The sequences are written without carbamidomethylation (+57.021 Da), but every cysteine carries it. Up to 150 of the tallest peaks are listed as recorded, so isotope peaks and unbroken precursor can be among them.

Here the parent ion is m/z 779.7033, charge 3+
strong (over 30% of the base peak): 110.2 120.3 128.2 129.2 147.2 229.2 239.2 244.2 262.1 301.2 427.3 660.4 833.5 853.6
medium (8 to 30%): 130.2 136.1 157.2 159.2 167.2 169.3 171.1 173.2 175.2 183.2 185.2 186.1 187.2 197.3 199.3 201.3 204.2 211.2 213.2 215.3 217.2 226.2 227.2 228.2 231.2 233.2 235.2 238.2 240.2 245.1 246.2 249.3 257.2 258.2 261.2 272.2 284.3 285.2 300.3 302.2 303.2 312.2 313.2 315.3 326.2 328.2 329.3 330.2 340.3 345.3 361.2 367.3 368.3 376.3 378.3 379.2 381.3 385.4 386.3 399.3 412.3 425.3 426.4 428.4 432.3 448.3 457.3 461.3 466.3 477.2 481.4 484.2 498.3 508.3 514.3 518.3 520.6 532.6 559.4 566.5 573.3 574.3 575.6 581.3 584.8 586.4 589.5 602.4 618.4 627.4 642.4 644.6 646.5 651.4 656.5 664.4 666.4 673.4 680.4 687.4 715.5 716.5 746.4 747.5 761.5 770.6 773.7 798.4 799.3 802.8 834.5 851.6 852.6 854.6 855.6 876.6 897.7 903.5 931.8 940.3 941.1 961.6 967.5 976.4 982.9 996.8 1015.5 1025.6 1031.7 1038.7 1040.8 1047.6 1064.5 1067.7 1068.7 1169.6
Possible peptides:
1. [Acetyl]-ITEAEFLWQHHQDPMAVDK, very likely, 85%
Modified residues: acetylation on the N-terminus | Molecular formula: C105H153N27O32S | Precursor mass error: -0.6 ppm | Intensity explained: 21% | Backbone bonds with an ion: 12 of 18 | Precursor neutral mass: 2336.088 Da
Peak annotations: 128.2 a1, 660.4 y6, 239.2 b2-H2O, 229.2 a2, 110.2 H immonium, 120.3 F immonium, 147.2 y1, 262.1 y2, 257.2 b2, 361.2 y3, 386.3 b3, 159.2 W immonium, 432.3 y4, 746.4 y12++, 457.3 b4, 876.6 y14++, 589.5 y10++, 586.4 b5, 1038.7 b17++, 903.5 y8

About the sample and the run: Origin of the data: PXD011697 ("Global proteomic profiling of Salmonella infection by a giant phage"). Experimental condition: organism: Salmonella enterica serovar Typhimurium; material: cells; medium: M9CA medium with glucose. The proteins were cleaved with trypsin. Mass spectrometer used: Orbitrap Fusion Lumos. Fragment masses are of low resolution, good to about 0.5 m/z.